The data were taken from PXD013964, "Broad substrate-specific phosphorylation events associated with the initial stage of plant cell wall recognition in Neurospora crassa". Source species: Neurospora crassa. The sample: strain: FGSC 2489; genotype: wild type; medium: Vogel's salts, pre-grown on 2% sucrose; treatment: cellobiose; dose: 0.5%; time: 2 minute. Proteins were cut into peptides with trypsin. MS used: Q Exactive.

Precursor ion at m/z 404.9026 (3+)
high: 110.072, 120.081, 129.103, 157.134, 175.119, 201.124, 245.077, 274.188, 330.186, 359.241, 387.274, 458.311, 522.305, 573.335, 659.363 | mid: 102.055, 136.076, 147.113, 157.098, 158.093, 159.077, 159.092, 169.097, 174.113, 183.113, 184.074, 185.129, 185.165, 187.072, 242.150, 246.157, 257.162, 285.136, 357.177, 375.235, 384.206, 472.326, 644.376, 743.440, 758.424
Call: AIGVEVADALVR (99%)
Formula: C53H93N15O17 | Calculated monoisotopic mass: 1211.6874 Da | Error: -1.2 ppm | Intensity explained: 38% | Protein: 2-oxoglutarate reductase (NCU01439, Q7RWH3) | Protein positions: 355-366 | Species: Neurospora crassa | Measured neutral mass: 1211.686 Da
Annotated peaks: 102.055 immonium E; 157.134 a2; 158.093 y1-NH3; 175.119 y1; 185.129 b2; 242.150 b3; 257.162 y2-NH3; 274.188 y2; 357.177 VADA internal; 387.274 y3; 458.311 y4; 573.335 y5; 644.376 y6; 743.440 y7